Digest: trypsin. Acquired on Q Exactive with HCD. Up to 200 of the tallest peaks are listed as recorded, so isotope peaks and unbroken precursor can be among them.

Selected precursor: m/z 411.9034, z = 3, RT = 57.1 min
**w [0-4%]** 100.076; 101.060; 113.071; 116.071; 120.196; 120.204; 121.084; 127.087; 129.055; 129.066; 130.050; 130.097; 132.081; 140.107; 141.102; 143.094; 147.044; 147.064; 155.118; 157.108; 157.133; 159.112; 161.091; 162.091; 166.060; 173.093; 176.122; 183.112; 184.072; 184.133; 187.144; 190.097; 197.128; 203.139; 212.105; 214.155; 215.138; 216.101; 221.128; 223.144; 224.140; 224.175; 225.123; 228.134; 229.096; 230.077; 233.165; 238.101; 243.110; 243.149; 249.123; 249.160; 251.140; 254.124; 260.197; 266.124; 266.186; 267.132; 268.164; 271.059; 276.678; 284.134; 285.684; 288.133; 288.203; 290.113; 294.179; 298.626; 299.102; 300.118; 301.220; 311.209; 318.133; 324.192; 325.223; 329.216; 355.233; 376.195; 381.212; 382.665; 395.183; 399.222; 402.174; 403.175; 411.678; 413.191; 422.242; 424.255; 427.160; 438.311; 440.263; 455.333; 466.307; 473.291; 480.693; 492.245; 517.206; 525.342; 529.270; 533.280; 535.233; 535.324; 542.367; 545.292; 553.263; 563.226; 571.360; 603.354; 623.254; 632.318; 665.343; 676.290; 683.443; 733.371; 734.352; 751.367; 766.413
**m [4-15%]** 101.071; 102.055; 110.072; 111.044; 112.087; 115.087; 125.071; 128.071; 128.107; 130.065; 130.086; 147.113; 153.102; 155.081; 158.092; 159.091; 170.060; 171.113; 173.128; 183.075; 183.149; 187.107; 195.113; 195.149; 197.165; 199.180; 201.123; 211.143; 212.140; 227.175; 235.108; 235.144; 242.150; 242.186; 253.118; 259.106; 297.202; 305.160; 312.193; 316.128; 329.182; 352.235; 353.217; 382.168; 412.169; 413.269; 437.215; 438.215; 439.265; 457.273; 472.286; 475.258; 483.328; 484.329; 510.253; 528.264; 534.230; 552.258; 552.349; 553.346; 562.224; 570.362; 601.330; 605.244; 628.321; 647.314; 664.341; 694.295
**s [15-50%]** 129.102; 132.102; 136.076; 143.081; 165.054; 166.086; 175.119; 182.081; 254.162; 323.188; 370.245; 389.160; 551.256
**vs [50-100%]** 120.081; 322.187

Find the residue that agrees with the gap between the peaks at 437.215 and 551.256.
It works out to 114.041, which fits asparagine (N) (residue mass 114.043).

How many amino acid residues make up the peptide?
It contains 10 residues.

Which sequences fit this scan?
KLQLSLNDFR (confidence 0.99)

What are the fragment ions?
101.071 (imm Q), 112.087 (imm R-NH3), 120.081 (imm F), 121.084 (imm F+i), 157.108 (y1-H2O), 158.092 (y1-NH3), 175.119 (y1), 176.122 (y1+i), 224.175 (b2-H2O), 233.165 (b4-H2O(2+)), 242.186 (b2), 276.678 (b5-H2O(2+)), 285.684 (b5(2+)), 305.160 (y2-NH3), 322.187 (y2), 323.188 (y2+i), 324.192 (y2+2i), 329.182 (int. QLS), 352.235 (b3-H2O), 353.217 (b3-NH3), 355.233 (int. LQL), 370.245 (b3), 437.215 (y3), 438.215 (y3+i), 455.333 (a4), 483.328 (b4), 484.329 (b4+i), 534.230 (y4-NH3), 535.233 (y4-NH3+i), 542.367 (a5), 551.256 (y4), 552.258 (y4+i), 552.349 (b5-H2O), 553.263 (y4+2i), 570.362 (b5), 571.360 (b5+i), 647.314 (y5-NH3), 664.341 (y5), 665.343 (y5+i), 683.443 (b6), 734.352 (y6-NH3), 751.367 (y6)

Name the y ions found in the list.
y1, y2, y3, y4, y5 and y6.

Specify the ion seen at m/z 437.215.
Ion: y3. m/z: 437.215. Corresponds to the last 3 residues (DFR), charge 1+.

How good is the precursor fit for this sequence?
Error in ppm: +0.5 (calculated m/z 411.9032).

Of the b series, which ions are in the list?
b2, b3, b4, b5 and b6.